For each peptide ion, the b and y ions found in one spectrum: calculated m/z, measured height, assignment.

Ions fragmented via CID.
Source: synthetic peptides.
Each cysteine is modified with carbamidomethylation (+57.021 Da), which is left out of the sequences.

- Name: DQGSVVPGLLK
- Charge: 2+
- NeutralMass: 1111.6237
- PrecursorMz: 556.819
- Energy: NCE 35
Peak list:
#1 244.0928: 33 (b2)
#2 260.1969: 7 (y2)
#3 264.1812: 1 (y5 2+)
#4 301.1143: 8 (b3)
#5 363.2496: 1 (y7 2+)
#6 373.2809: 1 (y3)
#7 388.1463: 15 (b4)
#8 430.3024: 2 (y4)
#9 435.2764: 1 (y9 2+)
#10 487.2147: 14 (b5)
#11 499.3057: 5 (y10 2+)
#12 527.3552: 100 (y5)
#13 586.2831: 38 (b6)
#14 626.4236: 68 (y6)
#15 683.3359: 1 (b7)
#16 725.4920: 42 (y7)
#17 740.3574: 1 (b8)
#18 812.5240: 18 (y8)
#19 853.4414: 9 (b9)
#20 869.5455: 99 (y9)
#21 966.5255: 4 (b10)
#22 997.6041: 1 (y10)
//

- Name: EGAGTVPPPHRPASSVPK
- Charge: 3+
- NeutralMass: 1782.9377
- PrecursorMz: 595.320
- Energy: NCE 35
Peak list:
#1 172.1206: 1 (y3 2+)
#2 187.0713: 1 (b2)
#3 244.1656: 1 (y2)
#4 258.1085: 1 (b3)
#5 259.1526: 1 (y5 2+)
#6 315.1299: 1 (b4)
#7 343.1976: 1 (y7 2+)
#8 343.2340: 1 (y3)
#9 416.1776: 2 (b5)
#10 421.2481: 1 (y8 2+)
#11 430.2660: 1 (y4)
#12 472.2352: 1 (b10 2+)
#13 489.7776: 1 (y9 2+)
#14 515.2460: 4 (b6)
#15 517.2980: 1 (y5)
#16 538.3040: 5 (y10 2+)
#17 550.2858: 2 (b11 2+)
#18 586.8304: 14 (y11 2+)
#19 588.3351: 2 (y6)
#20 612.2988: 1 (b7)
#21 634.3307: 1 (b13 2+)
#22 635.3568: 100 (y12 2+)
#23 677.8467: 1 (b14 2+)
#24 684.8909: 18 (y13 2+)
#25 685.3879: 18 (y7)
#26 709.3515: 1 (b8)
#27 721.3628: 1 (b15 2+)
#28 735.4148: 5 (y14 2+)
#29 763.9255: 8 (y15 2+)
#30 770.8970: 1 (b16 2+)
#31 806.4043: 1 (b9)
#32 819.4233: 1 (b17 2+)
#33 827.9548: 1 (y17 2+)
#34 841.4890: 1 (y8)
#35 943.4632: 1 (b10)
#36 978.5479: 1 (y9)
#37 1075.6007: 1 (y10)
#38 1099.5643: 1 (b11)
#39 1172.6534: 1 (y11)
//

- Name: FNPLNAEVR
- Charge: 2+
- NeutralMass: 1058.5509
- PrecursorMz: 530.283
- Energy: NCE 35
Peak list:
#1 175.1190: 2 (y1)
#2 262.1186: 34 (b2)
#3 274.1874: 4 (y2)
#4 294.6586: 1 (y5 2+)
#5 359.1714: 1 (b3)
#6 399.7271: 78 (y7 2+)
#7 403.2299: 3 (y3)
#8 456.7485: 3 (y8 2+)
#9 472.2554: 3 (b4)
#10 474.2671: 5 (y4)
#11 586.2984: 1 (b5)
#12 588.3100: 10 (y5)
#13 657.3355: 1 (b6)
#14 701.3940: 3 (y6)
#15 786.3781: 1 (b7)
#16 798.4468: 100 (y7)
#17 885.4465: 1 (b8)
#18 912.4897: 1 (y8)
//

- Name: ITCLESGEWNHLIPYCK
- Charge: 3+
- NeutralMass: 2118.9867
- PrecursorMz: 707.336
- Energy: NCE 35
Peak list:
#1 215.1390: 3 (b2)
#2 284.1334: 1 (y4 2+)
#3 307.1435: 1 (y2)
#4 375.1697: 5 (b3)
#5 397.2175: 3 (y6 2+)
#6 465.7469: 1 (y7 2+)
#7 470.2068: 1 (y3)
#8 488.2537: 4 (b4)
#9 567.2595: 25 (y4)
#10 615.8080: 4 (y9 2+)
#11 617.2963: 10 (b5)
#12 664.2904: 4 (b11 2+)
#13 680.3293: 13 (y10 2+)
#14 680.3436: 13 (y5)
#15 720.8325: 3 (b12 2+)
#16 752.3561: 30 (y12 2+)
#17 761.3498: 1 (b7)
#18 777.3745: 8 (b13 2+)
#19 793.4277: 2 (y6)
#20 816.8774: 44 (y13 2+)
#21 873.4194: 40 (y14 2+)
#22 890.3924: 2 (b8)
#23 907.4326: 2 (b15 2+)
#24 930.4866: 2 (y7)
#25 953.4348: 100 (y15 2+)
#26 987.4479: 2 (b16 2+)
#27 1003.9586: 18 (y16 2+)
#28 1044.5295: 1 (y8)
#29 1076.4717: 1 (b9)
#30 1190.5146: 1 (b10)
#31 1230.6088: 1 (y9)
#32 1359.6514: 1 (y10)
#33 1440.6576: 1 (b12)
#34 1553.7417: 1 (b13)
//

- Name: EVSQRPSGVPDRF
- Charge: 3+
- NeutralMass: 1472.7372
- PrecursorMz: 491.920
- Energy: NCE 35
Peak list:
#1 166.0863: 1 (y1)
#2 219.1108: 1 (y3 2+)
#3 229.1183: 3 (b2)
#4 267.6372: 43 (y4 2+)
#5 300.6586: 1 (b5 2+)
#6 316.1503: 1 (b3)
#7 317.1714: 2 (y5 2+)
#8 322.1874: 1 (y2)
#9 349.1850: 1 (b6 2+)
#10 389.1981: 1 (y7 2+)
#11 392.7010: 1 (b7 2+)
#12 421.2118: 1 (b8 2+)
#13 437.7245: 8 (y8 2+)
#14 444.2089: 1 (b4)
#15 470.7460: 6 (b9 2+)
#16 515.7751: 16 (y9 2+)
#17 519.2723: 1 (b10 2+)
#18 534.2671: 100 (y4)
#19 579.8044: 4 (y10 2+)
#20 600.3100: 1 (b5)
#21 623.3204: 22 (y11 2+)
#22 633.3355: 1 (y5)
#23 672.8546: 1 (y12 2+)
#24 690.3569: 1 (y6)
#25 777.3890: 1 (y7)
#26 841.4163: 1 (b8)
#27 874.4418: 1 (y8)
#28 940.4847: 1 (b9)
//

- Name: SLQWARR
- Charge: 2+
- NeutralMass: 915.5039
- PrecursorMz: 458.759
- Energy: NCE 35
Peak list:
#1 175.1190: 94 (y1)
#2 201.1234: 40 (b2)
#3 294.6719: 8 (y4 2+)
#4 329.1819: 25 (b3)
#5 331.2201: 9 (y2)
#6 358.7012: 42 (y5 2+)
#7 371.7034: 3 (b6 2+)
#8 402.2572: 21 (y3)
#9 415.2432: 28 (y6 2+)
#10 515.2612: 12 (b4)
#11 586.2984: 3 (b5)
#12 588.3365: 33 (y4)
#13 716.3951: 15 (y5)
#14 742.3995: 100 (b6)
//

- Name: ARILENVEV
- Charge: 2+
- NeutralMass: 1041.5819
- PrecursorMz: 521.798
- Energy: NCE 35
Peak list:
#1 228.1455: 3 (b2)
#2 247.1288: 8 (y2)
#3 292.1818: 1 (b5 2+)
#4 341.2296: 1 (b3)
#5 346.1973: 2 (y3)
#6 349.2032: 1 (b6 2+)
#7 398.7374: 16 (b7 2+)
#8 454.3136: 17 (b4)
#9 460.2402: 3 (y4)
#10 463.2587: 100 (b8 2+)
#11 486.2797: 1 (y8 2+)
#12 583.3562: 6 (b5)
#13 589.2828: 3 (y5)
#14 697.3992: 5 (b6)
#15 702.3668: 1 (y6)
#16 796.4676: 39 (b7)
#17 815.4509: 1 (y7)
#18 925.5101: 21 (b8)
//